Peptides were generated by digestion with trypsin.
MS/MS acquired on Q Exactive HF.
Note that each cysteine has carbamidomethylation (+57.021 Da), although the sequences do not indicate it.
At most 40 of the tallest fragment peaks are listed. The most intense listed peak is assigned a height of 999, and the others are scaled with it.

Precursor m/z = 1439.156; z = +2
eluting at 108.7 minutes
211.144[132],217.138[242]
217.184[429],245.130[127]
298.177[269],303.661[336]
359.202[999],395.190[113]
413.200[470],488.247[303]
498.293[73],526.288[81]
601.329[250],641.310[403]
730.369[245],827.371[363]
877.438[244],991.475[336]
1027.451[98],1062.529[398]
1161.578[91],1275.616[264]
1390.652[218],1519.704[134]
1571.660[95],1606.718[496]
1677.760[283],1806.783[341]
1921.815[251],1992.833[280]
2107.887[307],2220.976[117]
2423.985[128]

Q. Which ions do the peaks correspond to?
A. 359.202 is y(3), 488.247 is y(4), 601.329 is y(5), 730.369 is y(6), 877.438 is y(7), 991.475 is y(8), 1062.529 is y(9), 1161.578 is y(10), 1275.616 is y(11), 1390.652 is y(12), 1519.704 is y(13), 1606.718 is y(14), 1677.760 is y(15), 1806.783 is y(16), 1921.815 is y(17), 1992.833 is y(18), 2107.887 is y(19), 2220.976 is y(20), 245.130 is b(2), 217.138 is a(2), 211.144 is int. LP, 298.177 is int. PIS, 413.200 is int. PISD, 526.288 is int. PISDL, 641.310 is int. PISDLD

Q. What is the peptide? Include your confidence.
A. MLPISDLDADEASEDNVANFELEPSR (near certain)

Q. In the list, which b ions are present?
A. b2.

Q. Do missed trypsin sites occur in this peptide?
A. No missed sites.

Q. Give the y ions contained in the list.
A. y3, y4, y5, y6, y7, y8, y9, y10, y11, y12, y13, y14, y15, y16, y17, y18, y19 and y20.